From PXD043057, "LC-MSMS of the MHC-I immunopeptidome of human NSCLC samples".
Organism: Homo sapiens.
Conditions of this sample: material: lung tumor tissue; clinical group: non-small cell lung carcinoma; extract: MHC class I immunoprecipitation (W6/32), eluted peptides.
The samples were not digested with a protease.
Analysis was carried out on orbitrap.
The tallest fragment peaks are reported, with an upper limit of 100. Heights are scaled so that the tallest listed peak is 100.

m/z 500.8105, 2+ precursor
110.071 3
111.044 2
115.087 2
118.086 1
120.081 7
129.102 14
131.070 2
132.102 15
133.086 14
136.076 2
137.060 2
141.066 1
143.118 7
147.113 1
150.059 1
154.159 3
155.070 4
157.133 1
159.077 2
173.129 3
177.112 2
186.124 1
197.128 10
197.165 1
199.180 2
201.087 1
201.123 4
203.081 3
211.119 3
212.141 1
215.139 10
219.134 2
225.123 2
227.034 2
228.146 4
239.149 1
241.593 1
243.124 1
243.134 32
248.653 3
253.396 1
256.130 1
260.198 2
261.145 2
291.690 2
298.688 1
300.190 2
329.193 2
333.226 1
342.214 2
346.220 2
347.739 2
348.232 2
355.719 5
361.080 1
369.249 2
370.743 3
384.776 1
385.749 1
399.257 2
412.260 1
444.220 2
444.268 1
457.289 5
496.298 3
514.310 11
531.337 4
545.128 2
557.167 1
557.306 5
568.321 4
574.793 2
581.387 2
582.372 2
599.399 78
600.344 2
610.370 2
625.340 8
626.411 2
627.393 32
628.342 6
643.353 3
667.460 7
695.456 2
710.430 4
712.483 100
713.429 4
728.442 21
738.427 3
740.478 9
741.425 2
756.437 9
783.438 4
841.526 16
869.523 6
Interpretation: ARTKGILEL, probability 0.99
Modified residues: none
Monoisotopic mass: 999.6077 Da
Precursor mass error: -1.2 ppm
Backbone bonds with an ion: 7 of 8
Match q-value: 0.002
Organism: Homo sapiens
Observed mass: 999.606 Da
Stretches of unproven order: A1-R2
Labelled peaks: 132.102 -> y1, 261.145 -> y2, 228.146 -> b2, 329.193 -> b3, 457.289 -> b4, 514.310 -> b5, 627.393 -> b6, 740.478 -> b7, 370.743 -> b7^2, 869.523 -> b8, 243.134 -> y2-H2O, 211.119 -> b2-NH3, 496.298 -> b5-H2O, 248.653 -> b5-H2O^2, 610.370 -> b6-NH3, 599.399 -> a6, 712.483 -> a7, 841.526 -> a8